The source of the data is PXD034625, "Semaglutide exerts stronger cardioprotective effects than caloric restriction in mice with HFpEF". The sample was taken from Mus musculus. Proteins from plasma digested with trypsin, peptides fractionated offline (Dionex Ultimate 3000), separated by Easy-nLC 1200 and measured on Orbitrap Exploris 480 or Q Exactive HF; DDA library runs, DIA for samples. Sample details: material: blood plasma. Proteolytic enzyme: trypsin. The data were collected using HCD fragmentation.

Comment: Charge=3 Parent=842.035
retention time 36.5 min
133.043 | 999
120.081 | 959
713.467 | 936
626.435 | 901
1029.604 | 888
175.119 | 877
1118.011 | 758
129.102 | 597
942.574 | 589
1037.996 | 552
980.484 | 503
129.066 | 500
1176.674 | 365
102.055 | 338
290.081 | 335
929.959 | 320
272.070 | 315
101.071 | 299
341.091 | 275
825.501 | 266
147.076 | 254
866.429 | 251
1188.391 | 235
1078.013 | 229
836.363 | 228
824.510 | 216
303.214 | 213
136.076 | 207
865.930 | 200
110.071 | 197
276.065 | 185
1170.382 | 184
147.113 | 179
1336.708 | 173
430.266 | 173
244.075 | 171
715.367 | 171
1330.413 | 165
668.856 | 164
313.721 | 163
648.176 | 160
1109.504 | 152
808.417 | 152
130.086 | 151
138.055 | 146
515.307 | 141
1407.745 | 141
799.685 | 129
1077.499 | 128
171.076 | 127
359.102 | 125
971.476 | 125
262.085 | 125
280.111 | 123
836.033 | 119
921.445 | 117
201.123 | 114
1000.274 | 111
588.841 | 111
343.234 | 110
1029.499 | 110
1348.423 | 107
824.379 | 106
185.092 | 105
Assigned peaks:
  101.071 Imm-Q
  102.055 a(1)
  120.081 Imm-F
  133.043 Imm-C(cam)
  175.119 y(1)
  185.092 int(SP)
  262.085 a(2)
  272.070 b(2)-H2O
  276.065 int(C[+57.0215]D)
  290.081 b(2)
  303.214 y(2)
  313.721 y(5)^2+
  515.307 y(9)^2+
  588.841 y(10)^2+
  626.435 y(5)
  648.176 b(5)-H2O
  668.856 y(11)^2+
  713.467 y(6)
  836.033 precursor-H2O^3+
  836.363 precursor-NH3^3+
  865.930 y(15)^2+
  866.429 y(15)^2+ 13C
  921.445 y(16)-NH3^2+
  929.959 y(16)^2+
  942.574 y(8)
  971.476 y(17)-H2O^2+
  980.484 y(17)^2+
  1000.274 b(8)-H2O
  1029.604 y(9)
  1037.996 y(18)^2+
  1109.504 y(19)-NH3^2+
  1118.011 y(19)^2+
  1170.382 b(10)-H2O
  1176.674 y(10)
  1188.391 b(10)
  1330.413 b(11)-H2O
  1336.708 y(11)
  1348.423 b(11)
  1407.745 y(12)
Possible identities:
1. EC[+57.0215]C[+57.0215]DTQDSVAC[+57.0215]FSTQSPLLKR plus a sodium ion in place of a proton (+21.982 Da), site not determined	fairly high
Organism: Mus musculus; Observed mass: 2523.083 Da